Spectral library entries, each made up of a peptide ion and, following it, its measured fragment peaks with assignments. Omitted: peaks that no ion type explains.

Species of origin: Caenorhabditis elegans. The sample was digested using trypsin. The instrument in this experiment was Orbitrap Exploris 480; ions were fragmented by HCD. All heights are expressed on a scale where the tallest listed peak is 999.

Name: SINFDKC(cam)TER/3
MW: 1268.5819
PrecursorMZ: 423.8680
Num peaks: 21
120.080 151 F immonium
158.093 24 y1-NH3
173.127 999 a2
175.118 135 y1
201.123 103 b2
234.122 161 internal-NF-CO
244.129 22 internal-DK
262.116 31 internal-NF
304.158 18 y2
347.170 91 y5²⁺
377.145 27 internal-NFD
404.681 91 y6²⁺
405.202 64 y3
469.214 32 y7-H2O²⁺
478.217 156 y7²⁺
526.725 155 y8-NH3²⁺
535.235 274 y8²⁺
565.237 172 y4
693.329 125 y5
808.354 163 y6
955.428 27 y7
Conf.: 0.99

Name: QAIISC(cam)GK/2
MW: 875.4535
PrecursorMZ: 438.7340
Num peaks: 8
129.101 880 y1-H2O
130.086 250 y1-NH3
147.112 366 y1
183.076 528 b2-NH3
200.102 999 b2
451.192 162 y4
564.277 450 y5
677.360 707 y6
Conf.: 0.95